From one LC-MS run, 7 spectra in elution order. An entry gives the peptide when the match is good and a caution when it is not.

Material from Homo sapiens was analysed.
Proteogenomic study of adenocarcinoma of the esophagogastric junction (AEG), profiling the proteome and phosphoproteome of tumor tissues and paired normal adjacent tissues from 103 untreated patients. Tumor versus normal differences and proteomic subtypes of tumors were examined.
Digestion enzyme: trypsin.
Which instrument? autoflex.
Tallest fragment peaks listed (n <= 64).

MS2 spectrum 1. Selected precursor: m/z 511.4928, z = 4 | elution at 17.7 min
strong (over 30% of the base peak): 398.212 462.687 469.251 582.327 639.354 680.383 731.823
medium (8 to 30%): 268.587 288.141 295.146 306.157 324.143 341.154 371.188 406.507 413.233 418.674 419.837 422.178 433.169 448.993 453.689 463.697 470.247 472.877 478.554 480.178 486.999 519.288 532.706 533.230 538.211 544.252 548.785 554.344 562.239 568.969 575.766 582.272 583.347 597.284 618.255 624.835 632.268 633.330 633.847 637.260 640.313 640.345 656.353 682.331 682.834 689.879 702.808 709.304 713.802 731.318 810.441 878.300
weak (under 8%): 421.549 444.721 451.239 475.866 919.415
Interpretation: KKS[+79.9663]S[+79.9663]SEAKPTSLGLAGGHK
Posterior probability: 0.30
Runners-up: KKSS[+79.9663]S[+79.9663]EAKPTSLGLAGGHK (0.30); KKS[+79.9663]SS[+79.9663]EAKPTSLGLAGGHK (0.30)
Species: Homo sapiens
Peak annotations (best match): y(5) at 469.251, y(7) at 639.354, y(4) at 398.212, y(6) at 582.327, b(13)-H3PO4++ 13C at 682.834, b(13)-H3PO4++ at 682.331, y(11)++ at 519.288, b(11)-H3PO4++ at 597.284, b(13)++ at 731.318, b(12)++ at 702.808, b(11)-H2O++ at 637.260, p-H3PO4++++ at 486.999, b(7) at 878.300

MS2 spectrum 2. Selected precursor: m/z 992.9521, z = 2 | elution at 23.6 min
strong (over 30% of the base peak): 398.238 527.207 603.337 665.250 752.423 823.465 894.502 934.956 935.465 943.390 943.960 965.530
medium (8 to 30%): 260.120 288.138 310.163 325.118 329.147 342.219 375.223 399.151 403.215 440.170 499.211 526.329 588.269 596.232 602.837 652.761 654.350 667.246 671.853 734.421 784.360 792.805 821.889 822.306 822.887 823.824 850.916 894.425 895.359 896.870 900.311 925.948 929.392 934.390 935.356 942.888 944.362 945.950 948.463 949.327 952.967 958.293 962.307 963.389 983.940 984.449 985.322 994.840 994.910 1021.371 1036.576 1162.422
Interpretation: [-17.0265]-QSSGPSSS[+79.9663]PAAAAAPEKPGPK
Posterior probability: 0.50
Runners-up: [-17.0265]-QSSGPSS[+79.9663]SPAAAAAPEKPGPK (0.40); [-17.0265]-QSSGPS[+79.9663]SSPAAAAAPEKPGPK (0.05)
Species: Homo sapiens
Peak annotations (best match): y(7) at 752.423, b(6) at 527.207, p-H3PO4++ at 943.960, y(8) at 823.465, y(4) at 398.238, y(9) at 894.502, y(10) at 965.530, y(5) at 526.329, p-NH3++ at 984.449, a(6) at 499.211, y(17)++ at 821.889, y(11) at 1036.576, b(5) at 440.170, b(13) at 1162.422, p-H2O++ at 983.940, y(13)++ at 602.837, b(7)-H2O at 596.232, b(10) at 949.327, y(7)-H2O at 734.421, b(4)-H2O at 325.118

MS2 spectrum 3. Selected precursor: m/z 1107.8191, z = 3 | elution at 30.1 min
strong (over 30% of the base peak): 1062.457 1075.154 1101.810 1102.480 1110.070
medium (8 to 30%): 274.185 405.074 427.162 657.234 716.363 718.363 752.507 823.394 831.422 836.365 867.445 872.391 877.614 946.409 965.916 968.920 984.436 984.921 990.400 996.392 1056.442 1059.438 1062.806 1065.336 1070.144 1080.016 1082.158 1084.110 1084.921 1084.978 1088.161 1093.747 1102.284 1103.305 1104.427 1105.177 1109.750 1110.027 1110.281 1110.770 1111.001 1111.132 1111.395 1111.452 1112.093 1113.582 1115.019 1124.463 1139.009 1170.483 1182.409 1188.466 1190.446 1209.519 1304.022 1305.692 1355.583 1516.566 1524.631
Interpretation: HSSDINHLVTQGRES[+79.9663]PEGSYTDDANQEVR
Posterior probability: 0.60
Runners-up: HS[+79.9663]SDINHLVTQGRESPEGSYTDDANQEVR (0.10); HSS[+79.9663]DINHLVTQGRESPEGSYTDDANQEVR (0.05); HSSDINHLVT[+79.9663]QGRESPEGSYTDDANQEVR (0.05)
Peak annotations (best match): p-H3PO4+++ at 1075.154, p-H2O+++ at 1101.810, b(4) at 427.162, y(6) at 716.363, y(21)++ at 1209.519, b(17)++ at 984.436, y(20)-H3PO4++ at 1111.001, y(2) at 274.185, y(8) at 946.409, b(19)++ at 1056.442, b(27)++ at 1524.631

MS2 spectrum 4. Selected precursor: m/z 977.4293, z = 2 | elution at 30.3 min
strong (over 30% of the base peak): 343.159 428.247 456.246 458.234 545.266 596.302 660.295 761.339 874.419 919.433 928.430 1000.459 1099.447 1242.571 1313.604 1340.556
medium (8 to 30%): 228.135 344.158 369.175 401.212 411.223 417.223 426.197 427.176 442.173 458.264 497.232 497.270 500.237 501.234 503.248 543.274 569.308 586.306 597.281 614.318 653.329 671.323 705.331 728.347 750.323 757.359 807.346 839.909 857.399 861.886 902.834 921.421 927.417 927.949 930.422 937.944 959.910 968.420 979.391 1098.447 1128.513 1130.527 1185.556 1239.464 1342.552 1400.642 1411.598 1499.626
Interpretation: VQDLSAGGQGS[+79.9663]LTDSGPER
Posterior probability: 0.99
Mods: phosphorylation on S11 | Cleavages seen: 14 of 18 | Species: Homo sapiens
Peak annotations: b(3) at 343.159, y(5) at 545.266, y(10)-H3PO4 at 1000.459, y(13)-H3PO4 at 1242.571, y(7) at 761.339, b(6)-H2O at 596.302, y(6) at 660.295, p-H3PO4++ at 928.430, y(13) at 1340.556, y(8) at 874.419, a(4) at 428.247, b(4) at 456.246, y(14)-H3PO4 at 1313.604, y(4) at 458.234, b(5) at 543.274, p-H2O++ at 968.420, y(16)-H3PO4++ at 757.359, b(2) at 228.135, y(14) at 1411.598, y(3) at 401.212, b(6)-NH3 at 597.281, y(10) at 1098.447, y(15)-H3PO4 at 1400.642, y(12)-H3PO4 at 1185.556, y(11)-H3PO4 at 1128.513, y(8)-NH3 at 857.399, b(7)-H2O at 653.329, b(8) at 728.347, b(6) at 614.318, b(7) at 671.323

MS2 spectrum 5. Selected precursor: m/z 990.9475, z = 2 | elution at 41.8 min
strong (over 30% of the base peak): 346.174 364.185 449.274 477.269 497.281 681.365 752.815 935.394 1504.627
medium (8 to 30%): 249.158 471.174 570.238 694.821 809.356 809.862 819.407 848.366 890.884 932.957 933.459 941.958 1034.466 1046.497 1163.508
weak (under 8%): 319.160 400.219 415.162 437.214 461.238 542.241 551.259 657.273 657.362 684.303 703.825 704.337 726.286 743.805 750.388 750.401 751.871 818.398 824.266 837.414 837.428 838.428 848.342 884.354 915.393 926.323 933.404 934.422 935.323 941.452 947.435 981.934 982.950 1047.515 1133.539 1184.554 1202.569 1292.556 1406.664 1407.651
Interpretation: ISYIPDEEVSS[+79.9663]PSPPQR
Posterior probability: 0.98
Mods: phosphorylation on S11 | Cleavages seen: 10 of 16 | Species: Homo sapiens
Peak annotations: y(13)++ at 752.815, y(13) at 1504.627, b(3) at 364.185, b(3)-H2O at 346.174, y(4) at 497.281, y(6) at 681.365, a(4) at 449.274, b(4) at 477.269, y(8) at 935.394, y(14)++ 13C at 809.862, b(9) at 1046.497, y(14)++ at 809.356, PDEEV internal at 570.238, y(7) at 848.366, y(9) at 1034.466, y(15)++ at 890.884, y(10) at 1163.508, PDEE internal at 471.174, p-H3PO4++ at 941.958, y(13)-H3PO4++ at 703.825, b(8) at 947.435, y(11) at 1292.556, p-H2O++ at 981.934, b(7) at 818.398, PDEEVS internal at 657.273, y(7)-H3PO4 at 750.388, y(8)-H3PO4 at 837.428, y(13)-H3PO4 at 1406.664, b(10) at 1133.539, SYIP internal at 461.238, b(11)-H3PO4 at 1202.569, y(13)-H2O++ at 743.805

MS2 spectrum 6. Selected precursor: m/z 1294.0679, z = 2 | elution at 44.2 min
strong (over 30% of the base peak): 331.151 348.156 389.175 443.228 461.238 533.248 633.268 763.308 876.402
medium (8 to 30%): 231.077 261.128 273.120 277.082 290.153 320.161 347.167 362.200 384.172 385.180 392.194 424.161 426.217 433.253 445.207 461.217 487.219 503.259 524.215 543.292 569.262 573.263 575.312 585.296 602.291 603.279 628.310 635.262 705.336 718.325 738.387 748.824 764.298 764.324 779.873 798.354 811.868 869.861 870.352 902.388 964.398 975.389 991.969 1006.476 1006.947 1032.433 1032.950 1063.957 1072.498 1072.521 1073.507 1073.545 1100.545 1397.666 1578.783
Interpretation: VM[+15.9949]TIPYQPM[+15.9949]PASS[+79.9663]PVIC[+57.0215]AGGQDR
Posterior probability: 0.75
Runners-up: VM[+15.9949]TIPYQPM[+15.9949]PAS[+79.9663]SPVIC[+57.0215]AGGQDR (0.10)
Species: Homo sapiens
Peak annotations (best match): b(3) at 348.156, PYQPM[+15.9949] internal at 633.268, y(7) at 763.308, b(4) at 461.238, b(4)-H2O at 443.228, y(2)-NH3 at 273.120, y(19)++ at 1063.957, y(6) at 603.279, a(3) at 320.161, y(16)++ at 869.861, y(10) at 1072.521

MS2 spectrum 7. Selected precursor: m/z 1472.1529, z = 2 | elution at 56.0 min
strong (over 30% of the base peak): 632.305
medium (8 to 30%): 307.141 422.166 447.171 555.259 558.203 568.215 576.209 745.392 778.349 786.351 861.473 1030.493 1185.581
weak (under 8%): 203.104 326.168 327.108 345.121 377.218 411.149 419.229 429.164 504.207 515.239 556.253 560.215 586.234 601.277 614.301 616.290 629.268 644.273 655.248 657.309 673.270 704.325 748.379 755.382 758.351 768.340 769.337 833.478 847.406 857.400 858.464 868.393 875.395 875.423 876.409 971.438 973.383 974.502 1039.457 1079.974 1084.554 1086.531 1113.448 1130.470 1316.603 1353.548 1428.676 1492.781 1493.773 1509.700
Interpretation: TEESEPLPSC[+57.0215]PGS[+79.9663]PPLPDDLLPLDC[+57.0215]K
Posterior probability: 0.90
Mods: carbamidomethylation on C10, phosphorylation on S13 and carbamidomethylation on C25 | Cleavages seen: 12 of 25 | Species: Homo sapiens
Peak annotations: y(5) at 632.305, y(10) at 1185.581, y(2) at 307.141, b(7) at 786.351, b(5) at 576.209, y(6) at 745.392, y(19)-H3PO4++ at 1030.493, PLPSC[+57.0215] internal at 555.259, b(5)-H2O at 558.203, y(3) at 422.166, b(4) at 447.171, b(6) at 673.270, b(10) at 1130.470, PGS[+79.9663]PPL internal at 629.268, b(4)-H2O at 429.164, PSC[+57.0215] internal at 345.121, y(5)-H2O at 614.301, b(13)-H3PO4 at 1353.548, a(7) at 758.351, b(7)-H2O at 768.340, b(6)-H2O at 655.248, y(13) at 1492.781, LPD internal at 326.168, a(2) at 203.104, y(7) at 858.464